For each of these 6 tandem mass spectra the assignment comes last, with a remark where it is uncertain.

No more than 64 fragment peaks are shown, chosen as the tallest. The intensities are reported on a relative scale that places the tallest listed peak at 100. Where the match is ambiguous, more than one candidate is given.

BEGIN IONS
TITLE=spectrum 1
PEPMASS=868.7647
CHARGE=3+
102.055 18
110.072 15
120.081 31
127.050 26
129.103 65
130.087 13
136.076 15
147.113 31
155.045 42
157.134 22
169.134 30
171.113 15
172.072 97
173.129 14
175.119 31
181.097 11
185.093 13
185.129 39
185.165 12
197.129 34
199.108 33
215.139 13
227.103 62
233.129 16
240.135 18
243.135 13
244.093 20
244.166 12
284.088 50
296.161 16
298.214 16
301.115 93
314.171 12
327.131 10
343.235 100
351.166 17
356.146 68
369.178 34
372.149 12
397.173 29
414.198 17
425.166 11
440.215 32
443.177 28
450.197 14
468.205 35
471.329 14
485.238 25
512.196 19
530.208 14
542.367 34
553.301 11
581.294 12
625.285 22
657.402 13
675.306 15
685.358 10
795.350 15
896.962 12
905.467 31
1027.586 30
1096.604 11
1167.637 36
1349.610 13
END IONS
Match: GNELAIVPEESSIAS(ph)PSSVDAKPVK, probable
Calculated mass: 2603.2731 Da
Explained intensity: 72%
Protein match: Peptidase S59 domain-containing protein (NCU04784, Q7S6Q1)
What each peak is:
343.24,y3
172.07,b2
301.12,b3
356.15,int(PEE)
129.10,y1-H2O
227.10,int(PE)
284.09,b3-NH3
155.05,b2-NH3
185.13,int(LA)
1167.64,y12-H3PO4
468.21,b5-NH3
197.13,int(VP)
542.37,y5
199.11,int(PE-CO)
905.47,b9-H2O
147.11,y1
1027.59,y10
169.13,int(VP-CO)
397.17,b4-NH3
443.18,int(PEES)
485.24,b5
157.13,int(LA-CO)
244.09,int(NE)
102.06,immonium E
414.20,b4
298.21,int(LAI)
296.16,int(ELA-H2O)
530.21,int(PEESS)
471.33,y4
215.14,int(EL-CO)
130.09,y1-NH3
243.14,int(EL)
185.09,int(PS)
581.29,b6-NH3
314.17,int(ELA)
1096.60,y11-H3PO4

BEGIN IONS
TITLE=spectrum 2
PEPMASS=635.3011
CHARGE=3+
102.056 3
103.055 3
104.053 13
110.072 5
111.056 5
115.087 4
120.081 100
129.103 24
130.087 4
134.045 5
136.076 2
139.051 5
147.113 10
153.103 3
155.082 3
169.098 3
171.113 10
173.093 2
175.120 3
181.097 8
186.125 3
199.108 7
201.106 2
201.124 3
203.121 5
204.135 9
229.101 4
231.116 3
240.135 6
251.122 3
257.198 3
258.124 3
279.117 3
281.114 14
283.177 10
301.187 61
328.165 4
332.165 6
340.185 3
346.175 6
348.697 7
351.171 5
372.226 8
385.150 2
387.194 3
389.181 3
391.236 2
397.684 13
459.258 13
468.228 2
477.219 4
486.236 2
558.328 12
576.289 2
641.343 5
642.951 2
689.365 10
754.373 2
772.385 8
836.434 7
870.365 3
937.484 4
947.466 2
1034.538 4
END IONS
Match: KKSS(ph)PMMPTFMVSAPGK, favoured / KKS(ph)SPMMPTFMVSAPGK, outside chance
Too few site-determining ions to place the modification firmly.
Protein match: Mevalonate kinase (NCU03633, Q1K7Q1)
What each peak is, taking the likeliest candidate:
120.08,immonium F
301.19,y3
129.10,b2++
104.05,immonium M
459.26,y5
558.33,y6
147.11,y1
171.11,int(PT-CO)
283.18,y3-H2O
689.37,y7
204.14,y2
772.39,b7-H3PO4
181.10,int(PT-H2O)
372.23,y4
836.43,y8
199.11,int(PT)
346.18,int(PTF)
203.12,int(MV-CO)
641.34,b6-H3PO4
328.17,int(PTF-H2O)
229.10,int(PM)
937.48,y9
477.22,int(MPTF)
130.09,y1-NH3
1034.54,y10
155.08,int(PG)
251.12,int(FM-CO)
870.37,b7
231.12,int(MV)
279.12,int(FM)
257.20,b2
169.10,int(AP)
186.13,y2-H2O
576.29,int(PTFMV)
201.11,int(PM-CO)

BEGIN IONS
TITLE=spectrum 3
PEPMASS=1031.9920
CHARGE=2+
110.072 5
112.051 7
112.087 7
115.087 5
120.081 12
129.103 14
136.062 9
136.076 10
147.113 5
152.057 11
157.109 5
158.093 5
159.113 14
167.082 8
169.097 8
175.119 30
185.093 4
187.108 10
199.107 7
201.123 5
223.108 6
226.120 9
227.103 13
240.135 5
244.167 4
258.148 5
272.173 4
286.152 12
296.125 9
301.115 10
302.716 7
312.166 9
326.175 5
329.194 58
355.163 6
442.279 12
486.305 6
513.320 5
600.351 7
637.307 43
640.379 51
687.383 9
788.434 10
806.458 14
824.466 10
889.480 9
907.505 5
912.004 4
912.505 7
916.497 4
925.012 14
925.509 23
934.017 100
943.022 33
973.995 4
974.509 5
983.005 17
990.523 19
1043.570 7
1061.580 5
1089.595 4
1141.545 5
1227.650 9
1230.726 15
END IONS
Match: REGPQS(ph)PLLTPS(ph)PGPLTR, favoured / REGPQS(ph)PLLT(ph)PSPGPLTR, outside chance
Too few site-determining ions to place the modification firmly.
Protein match: UDP-glucose 6-dehydrogenase (NCU08228, Q7S3L5)
What each peak is, taking the likeliest candidate:
640.38,y6
637.31,b6-H3PO4
175.12,y1
983.01,prec-H3PO4++
1230.73,y12-H3PO4
806.46,y8-H3PO4
286.15,b2
112.09,immonium R-NH3
486.31,y4
1061.58,b10-H3PO4
1141.55,b10-H2O
158.09,y1-NH3
907.51,y9-H3PO4
157.11,y1-H2O

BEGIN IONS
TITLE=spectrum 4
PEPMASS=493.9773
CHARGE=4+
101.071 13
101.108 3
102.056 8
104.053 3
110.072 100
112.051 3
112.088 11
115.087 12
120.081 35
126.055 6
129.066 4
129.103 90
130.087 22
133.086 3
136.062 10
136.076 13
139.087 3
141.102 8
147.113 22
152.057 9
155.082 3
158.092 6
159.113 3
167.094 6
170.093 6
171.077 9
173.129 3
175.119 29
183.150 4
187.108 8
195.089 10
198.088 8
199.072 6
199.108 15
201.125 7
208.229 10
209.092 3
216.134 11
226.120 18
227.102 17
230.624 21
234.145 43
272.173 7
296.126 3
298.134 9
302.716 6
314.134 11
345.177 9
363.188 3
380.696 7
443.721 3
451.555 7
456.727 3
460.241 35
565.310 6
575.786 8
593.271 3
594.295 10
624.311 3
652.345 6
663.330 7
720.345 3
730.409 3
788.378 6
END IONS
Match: QSNKTS(ph)PPRQDGHPESK, favoured / QSNKT(ph)SPPRQDGHPESK, outside chance
Too few site-determining ions to place the modification firmly.
Protein match: Ascospore lethal-1 (asl-1, V5ILN7)
What each peak is, taking the likeliest candidate:
110.07,immonium H
129.10,y1-H2O
234.15,y2
460.24,y4
147.11,y1
130.09,y1-NH3
230.62,y4++
101.07,a1
216.13,y2-H2O
314.13,int(PES)
112.09,immonium R-NH3
345.18,y3-H2O
575.79,y10++
102.06,immonium E
198.09,b2-H2O
199.07,b2-NH3
363.19,y3
624.31,y11++
296.13,int(PES-H2O)
101.11,immonium K

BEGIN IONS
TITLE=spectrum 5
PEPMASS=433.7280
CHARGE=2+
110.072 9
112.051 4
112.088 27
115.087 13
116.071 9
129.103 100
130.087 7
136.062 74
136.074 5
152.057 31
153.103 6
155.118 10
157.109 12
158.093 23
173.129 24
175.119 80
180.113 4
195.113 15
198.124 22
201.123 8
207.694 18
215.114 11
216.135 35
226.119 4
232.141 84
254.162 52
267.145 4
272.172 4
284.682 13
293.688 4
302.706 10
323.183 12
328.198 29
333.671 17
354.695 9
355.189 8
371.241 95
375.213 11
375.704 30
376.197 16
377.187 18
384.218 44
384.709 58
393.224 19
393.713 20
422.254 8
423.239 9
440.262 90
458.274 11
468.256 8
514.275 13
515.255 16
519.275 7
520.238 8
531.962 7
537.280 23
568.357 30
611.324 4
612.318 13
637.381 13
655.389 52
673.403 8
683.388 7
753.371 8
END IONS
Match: LSKS(ph)PVR, secure
Calculated mass: 865.4423 Da
Explained intensity: 36%
Protein match: RNA polymerase II holoenzyme cyclin-like subunit (NCU11252, A7UW89)
What each peak is:
371.24,y3
440.26,y4-H3PO4
175.12,y1
655.39,y6-H3PO4
568.36,y5-H3PO4
328.20,y6-H3PO4++
112.09,immonium R-NH3
173.13,a2
158.09,y1-NH3
377.19,y6++
333.67,y5++
284.68,y5-H3PO4++
157.11,y1-H2O
201.12,b2
753.37,y6

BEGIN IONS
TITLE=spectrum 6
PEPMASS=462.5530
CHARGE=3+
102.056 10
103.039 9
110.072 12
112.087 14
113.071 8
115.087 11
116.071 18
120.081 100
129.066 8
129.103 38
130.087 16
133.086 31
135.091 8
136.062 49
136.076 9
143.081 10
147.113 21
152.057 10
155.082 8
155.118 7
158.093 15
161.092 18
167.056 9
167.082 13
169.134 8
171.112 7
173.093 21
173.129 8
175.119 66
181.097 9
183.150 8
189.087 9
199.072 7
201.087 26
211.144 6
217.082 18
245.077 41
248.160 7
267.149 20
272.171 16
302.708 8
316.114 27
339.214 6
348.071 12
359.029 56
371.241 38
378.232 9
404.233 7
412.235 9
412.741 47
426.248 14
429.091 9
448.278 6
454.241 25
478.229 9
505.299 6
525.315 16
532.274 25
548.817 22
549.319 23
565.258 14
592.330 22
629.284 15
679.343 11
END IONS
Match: RLSS(ph)PSLSSSER, uncertain / RLS(ph)SPSLSSSER, outside chance / RLSSPS(ph)LSSSER, outside chance
Too few site-determining ions to place the modification firmly.
Protein match: histidine kinase (NCU01823, Q7RWB9)
What each peak is, taking the likeliest candidate:
175.12,y1
158.09,y1-NH3
565.26,y5
426.25,b4-H3PO4
112.09,immonium R-NH3
102.06,immonium E
478.23,y4
339.21,b3-H2O

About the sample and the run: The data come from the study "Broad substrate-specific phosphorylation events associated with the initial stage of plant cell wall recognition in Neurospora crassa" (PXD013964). Source species: Neurospora crassa. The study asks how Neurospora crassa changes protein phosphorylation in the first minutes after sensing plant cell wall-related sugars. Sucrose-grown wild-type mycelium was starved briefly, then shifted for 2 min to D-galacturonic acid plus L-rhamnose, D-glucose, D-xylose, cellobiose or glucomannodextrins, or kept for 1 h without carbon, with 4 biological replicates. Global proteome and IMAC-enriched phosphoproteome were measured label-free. Mycelia lysed, reduced, alkylated, trypsin digested, C18 desalted; 200 µg peptides enriched for phosphopeptides by Fe3+-NTA IMAC; label-free LC-MS/MS on Q Exactive (HF) for global and phospho-proteome. Protein digestion was performed with trypsin.